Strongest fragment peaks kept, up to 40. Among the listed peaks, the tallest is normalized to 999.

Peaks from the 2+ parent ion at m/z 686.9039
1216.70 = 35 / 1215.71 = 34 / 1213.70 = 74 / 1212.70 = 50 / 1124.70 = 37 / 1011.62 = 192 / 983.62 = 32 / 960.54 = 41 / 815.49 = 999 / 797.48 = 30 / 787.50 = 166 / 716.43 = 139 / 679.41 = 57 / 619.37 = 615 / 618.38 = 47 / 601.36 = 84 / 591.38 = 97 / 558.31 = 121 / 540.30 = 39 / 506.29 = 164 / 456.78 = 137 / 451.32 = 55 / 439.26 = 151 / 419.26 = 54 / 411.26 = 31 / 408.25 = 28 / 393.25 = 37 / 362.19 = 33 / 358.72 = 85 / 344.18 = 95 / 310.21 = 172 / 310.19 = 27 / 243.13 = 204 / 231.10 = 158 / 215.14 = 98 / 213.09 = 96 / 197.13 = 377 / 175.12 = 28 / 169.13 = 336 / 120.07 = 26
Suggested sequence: (tmtpro)-NSLPVPVLET
Conf.: firm, 99%
Could also be: nothing close
Calculated monoisotopic mass: 1371.7934 Da
Error: -0.1 ppm
Protein: Actin-binding protein WASF2 (Wasf2, Q8BH43)
Location: 114-123
Measured neutral mass: 1371.793 Da
Marked peaks:
120.07: y1
169.13: int. PV-CO
197.13: int. PV
215.14: int. LE-CO
231.10: y2-H2O
243.13: int. LE
310.21: int. LPV
344.18: y3-H2O
362.19: y3
393.25: int. PVPV
419.26: b1
439.26: int. PVLE
506.29: b2
540.30: y5-H2O
558.31: y5
591.38: a3
601.36: b3-H2O
619.37: b3
716.43: b4
787.50: a5
797.48: b5-H2O
815.49: b5
983.62: a7
1011.62: b7
1124.70: b8

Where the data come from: Sample organism: Mus musculus. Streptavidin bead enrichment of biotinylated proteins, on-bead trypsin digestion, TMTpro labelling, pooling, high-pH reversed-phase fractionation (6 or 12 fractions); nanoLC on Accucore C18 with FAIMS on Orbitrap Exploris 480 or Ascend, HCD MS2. Conditions of this sample: extract: streptavidin-enriched biotinylated proteins; fraction: fraction 5. Digest: trypsin. Which fragmentation method? HCD.